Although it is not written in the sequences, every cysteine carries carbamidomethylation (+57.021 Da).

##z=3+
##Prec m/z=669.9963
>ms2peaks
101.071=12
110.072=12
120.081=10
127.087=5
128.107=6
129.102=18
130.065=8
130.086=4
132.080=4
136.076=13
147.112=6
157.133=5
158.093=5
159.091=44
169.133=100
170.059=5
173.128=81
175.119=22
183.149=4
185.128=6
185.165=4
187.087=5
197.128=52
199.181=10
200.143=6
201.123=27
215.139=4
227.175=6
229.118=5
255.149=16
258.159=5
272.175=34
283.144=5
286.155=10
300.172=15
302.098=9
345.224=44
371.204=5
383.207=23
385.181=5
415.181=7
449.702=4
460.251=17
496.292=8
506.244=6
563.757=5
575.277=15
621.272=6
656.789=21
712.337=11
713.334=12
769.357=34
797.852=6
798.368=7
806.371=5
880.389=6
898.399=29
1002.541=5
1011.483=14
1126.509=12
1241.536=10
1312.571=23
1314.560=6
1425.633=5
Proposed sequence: TVPVWLADDIEGHDDGIR (0.99)
PTMs: none
Theoretical neutral mass: 2006.9698 Da
Precursor mass error: -1.3 ppm
Cleavages seen: 14 of 17
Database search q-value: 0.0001
Species: Neurospora crassa
Precursor neutral mass: 2006.967 Da
Labelled peaks: 110.072 -> immonium H, 157.133 -> internal LA-CO, 158.093 -> y1-NH3, 159.091 -> immonium W, 169.133 -> internal VP-CO, 173.128 -> a2, 175.119 -> y1, 185.128 -> internal LA, 197.128 -> internal VP, 201.123 -> b2, 229.118 -> internal DI, 258.159 -> internal VW-CO, 272.175 -> internal WL-CO, 286.155 -> internal VW, 300.172 -> internal WL, 302.098 -> internal ADD, 345.224 -> y3, 371.204 -> internal WLA, 383.207 -> internal PVW, 385.181 -> y7++, 415.181 -> internal LADD, 449.702 -> y8++, 460.251 -> y4, 496.292 -> internal PVWL, 506.244 -> y9++, 563.757 -> y10++, 575.277 -> y5, 621.272 -> y11++, 656.789 -> y12++, 712.337 -> y6, 713.334 -> y13++, 769.357 -> y7, 797.852 -> y14-NH3++, 806.371 -> y14++, 880.389 -> y8-H2O, 898.399 -> y8, 1011.483 -> y9, 1126.509 -> y10, 1241.536 -> y11, 1312.571 -> y12

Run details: Material from Neurospora crassa was analysed. Recorded for this sample: strain: FGSC 2489; genotype: wild type; medium: Vogel's salts, pre-grown on 2% sucrose; treatment: glucomannodextrins; dose: 2 mM; time: 2 minute. Protease used: trypsin. These spectra were measured on Q Exactive.